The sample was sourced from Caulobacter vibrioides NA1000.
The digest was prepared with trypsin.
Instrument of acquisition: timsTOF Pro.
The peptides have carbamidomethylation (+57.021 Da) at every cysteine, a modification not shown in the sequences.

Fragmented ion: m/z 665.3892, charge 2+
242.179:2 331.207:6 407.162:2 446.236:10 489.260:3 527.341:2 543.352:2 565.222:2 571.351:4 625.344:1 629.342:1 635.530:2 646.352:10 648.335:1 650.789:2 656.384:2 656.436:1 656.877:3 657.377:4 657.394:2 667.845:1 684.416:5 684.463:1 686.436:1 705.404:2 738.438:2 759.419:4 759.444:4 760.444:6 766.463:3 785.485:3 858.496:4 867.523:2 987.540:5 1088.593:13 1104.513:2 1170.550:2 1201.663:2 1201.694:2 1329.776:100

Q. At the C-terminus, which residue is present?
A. Arginine (R)

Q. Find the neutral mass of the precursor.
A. 1328.764 Da. Working: subtract the proton mass 1.00728 from the m/z, then multiply by 2.

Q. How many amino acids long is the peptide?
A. 12 amino acid residues.

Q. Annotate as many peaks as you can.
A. [(331.207, "y3 +GVR"), (446.236, "y4 +N[Deamidated]"), (646.352, "y6 +TV"), (759.444, "y7 +I"), (858.496, "y8 +V"), (987.540, "y9 +E"), (1088.593, "y10 +T"), (1201.694, "y11 +I"), (571.351, "b5"), (684.416, "b6 +I"), (785.485, "b7 +T"), (867.523, "b8-NH3"), (543.352, "a5"), (656.436, "a6"), (656.384, "prec-H2O(2+)"), (656.877, "prec-NH3(2+)"), (1329.776, "prec"), (657.377, "prec-NH3(2+) 13C")]

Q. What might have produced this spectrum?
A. KITEVITVN[Deamidated]GVR (high)

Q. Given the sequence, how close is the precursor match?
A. With a calculated m/z of 665.3905, the error comes to -1.9 ppm.

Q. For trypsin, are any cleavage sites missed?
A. Cleavage was missed after K1, for a total of 1.

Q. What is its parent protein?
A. Phosphomannomutase/phosphoglucomutase (CCNA_02347, A0A0H3CAF5), residues 431 to 442.